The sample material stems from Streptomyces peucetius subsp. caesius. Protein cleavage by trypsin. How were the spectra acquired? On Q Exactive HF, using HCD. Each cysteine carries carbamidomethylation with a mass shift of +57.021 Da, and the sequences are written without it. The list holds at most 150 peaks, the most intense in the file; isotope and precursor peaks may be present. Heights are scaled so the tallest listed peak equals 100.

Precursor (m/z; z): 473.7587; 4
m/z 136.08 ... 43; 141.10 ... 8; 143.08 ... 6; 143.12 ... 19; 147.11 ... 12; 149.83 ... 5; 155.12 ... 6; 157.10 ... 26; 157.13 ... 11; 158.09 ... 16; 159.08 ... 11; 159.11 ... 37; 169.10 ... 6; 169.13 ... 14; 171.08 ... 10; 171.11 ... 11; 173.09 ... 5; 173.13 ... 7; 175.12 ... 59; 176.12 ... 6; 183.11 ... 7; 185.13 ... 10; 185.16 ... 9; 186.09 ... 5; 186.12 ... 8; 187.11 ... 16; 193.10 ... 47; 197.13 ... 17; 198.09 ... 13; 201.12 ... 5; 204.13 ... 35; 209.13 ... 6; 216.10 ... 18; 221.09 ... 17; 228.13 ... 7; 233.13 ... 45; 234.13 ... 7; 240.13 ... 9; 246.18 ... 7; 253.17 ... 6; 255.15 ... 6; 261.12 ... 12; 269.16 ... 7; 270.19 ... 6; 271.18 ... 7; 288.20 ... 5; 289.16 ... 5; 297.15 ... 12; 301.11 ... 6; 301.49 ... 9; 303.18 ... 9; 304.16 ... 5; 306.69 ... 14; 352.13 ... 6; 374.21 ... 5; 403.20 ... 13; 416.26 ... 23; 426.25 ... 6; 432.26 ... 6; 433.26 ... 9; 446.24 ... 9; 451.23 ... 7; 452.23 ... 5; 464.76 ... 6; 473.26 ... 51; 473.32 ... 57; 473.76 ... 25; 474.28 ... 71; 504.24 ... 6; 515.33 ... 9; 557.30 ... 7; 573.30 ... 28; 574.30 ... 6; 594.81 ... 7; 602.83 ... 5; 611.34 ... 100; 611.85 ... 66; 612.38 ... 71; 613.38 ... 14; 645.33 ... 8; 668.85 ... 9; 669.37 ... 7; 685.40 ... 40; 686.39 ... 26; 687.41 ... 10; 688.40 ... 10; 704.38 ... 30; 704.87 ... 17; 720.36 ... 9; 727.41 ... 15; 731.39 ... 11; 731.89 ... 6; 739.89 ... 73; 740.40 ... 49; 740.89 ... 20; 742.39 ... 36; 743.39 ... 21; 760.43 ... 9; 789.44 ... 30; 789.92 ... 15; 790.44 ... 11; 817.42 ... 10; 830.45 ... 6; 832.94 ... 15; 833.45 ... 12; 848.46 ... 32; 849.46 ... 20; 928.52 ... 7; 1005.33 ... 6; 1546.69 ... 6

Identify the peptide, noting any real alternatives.
VGASVAADHREILGINNR
Confidence: almost certain

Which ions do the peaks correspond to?
y10^2: 611.34
y13^2: 739.89
y10^2 isotope: 611.85
y1: 175.12
y13^2 isotope: 740.40
y12^2: 704.38
b2: 157.10
y13^2 2nd isotope: 740.89
int GAS: 216.10
y12^2 isotope: 704.87
y1-NH3: 158.09
y15^2: 832.94
y3: 403.20
int GAS-H2O: 198.09
b4-H2O: 297.15
y15^2 isotope: 833.45
y13-NH3^2: 731.39
y11^3: 446.24
y11^2: 668.85
y6-NH3: 669.37
y8: 928.52
b3: 228.13
b12-H2O^2: 594.81
y1 isotope: 176.12
y13-NH3^2 isotope: 731.89
y10-NH3^2: 602.83
y2: 289.16

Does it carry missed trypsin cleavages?
1 altogether: after R10.

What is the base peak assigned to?
At m/z 611.34: y10^2, corresponding to the last 10 residues (HREILGINNR), charge 2+.

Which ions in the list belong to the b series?
b2 and b3.